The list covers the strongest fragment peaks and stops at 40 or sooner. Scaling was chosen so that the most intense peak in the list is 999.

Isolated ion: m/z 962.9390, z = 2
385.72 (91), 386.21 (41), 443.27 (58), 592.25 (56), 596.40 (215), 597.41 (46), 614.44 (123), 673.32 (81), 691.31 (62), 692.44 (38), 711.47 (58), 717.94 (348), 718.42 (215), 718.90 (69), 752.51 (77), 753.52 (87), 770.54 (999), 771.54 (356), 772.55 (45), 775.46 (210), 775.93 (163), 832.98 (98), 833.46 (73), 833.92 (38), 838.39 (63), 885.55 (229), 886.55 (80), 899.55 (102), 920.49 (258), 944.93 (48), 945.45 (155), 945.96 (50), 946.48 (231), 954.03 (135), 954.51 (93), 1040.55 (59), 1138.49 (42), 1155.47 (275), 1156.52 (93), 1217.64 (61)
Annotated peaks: {"y(8)++": 443.27, "b(5)": 592.25, "b(6)-H2O or y(6)": 673.32, "b(6)": 691.31, "y(13)++": 717.94, "y(7)-H2O": 752.51, "y(7)-NH3": 753.52, "y(7)": 770.54, "y(7) 13C": 771.54, "y(14)++": 775.46, "y(15)++": 832.98, "b(7)": 838.39, "y(8)": 885.55, "y(8) 13C": 886.55, "prec-H2O++": 954.03, "b(9)": 1040.55, "b(10)": 1155.47, "b(10) 13C": 1156.52, "y(11)-NH3": 1217.64}
Interpretation: MEDDTVFSDDPVATARR
Estimated probability: 99%
Formula: C79H125N23O31S
Monoisotopic mass: 1923.8633 Da
Intensity explained: 61%
Cleavages seen: 8 of 16
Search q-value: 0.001
Species: Acidithiobacillus caldus
Neutral mass: 1923.863 Da
Stretches of unproven order: M1-E2, S8-D9, P11-R17

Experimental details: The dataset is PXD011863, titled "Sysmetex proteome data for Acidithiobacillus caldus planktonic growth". Species: Acidithiobacillus caldus. Conditions of this sample: material: planktonic cells. The proteins were cleaved with trypsin. Spectra from LTQ Orbitrap Elite. MS2 resolution: low (0.5 m/z tolerance).